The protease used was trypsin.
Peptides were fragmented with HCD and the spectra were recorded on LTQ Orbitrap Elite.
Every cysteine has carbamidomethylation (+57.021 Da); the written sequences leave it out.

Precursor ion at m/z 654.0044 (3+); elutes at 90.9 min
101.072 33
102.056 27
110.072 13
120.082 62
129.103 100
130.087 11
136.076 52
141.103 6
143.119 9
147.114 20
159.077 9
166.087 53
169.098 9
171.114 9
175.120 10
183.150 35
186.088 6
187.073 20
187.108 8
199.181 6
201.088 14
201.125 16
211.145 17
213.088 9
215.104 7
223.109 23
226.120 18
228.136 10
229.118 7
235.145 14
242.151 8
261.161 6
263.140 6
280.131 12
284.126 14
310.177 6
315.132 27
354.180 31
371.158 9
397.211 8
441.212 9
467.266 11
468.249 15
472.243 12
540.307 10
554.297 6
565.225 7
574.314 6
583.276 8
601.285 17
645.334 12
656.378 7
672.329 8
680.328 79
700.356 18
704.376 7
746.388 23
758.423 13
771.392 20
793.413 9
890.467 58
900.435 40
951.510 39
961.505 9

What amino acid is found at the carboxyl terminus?
Lysine, K.

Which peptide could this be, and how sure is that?
[Acetyl]-SDKVEVAEVAPLPDASYK (99%)

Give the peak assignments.
a1	102.056
y1-18	129.103
y1-17	130.087
imm. Y	136.076
y1	147.114
internal-PDA	284.126
y2	310.177
internal-PDAS	371.158
y3	397.211
y4	468.249
b4	472.243
y5	583.276
b5	601.285
y6	680.328
b6	700.356
b7	771.392
y7	793.413
y8	890.467
b8	900.435
y9	961.505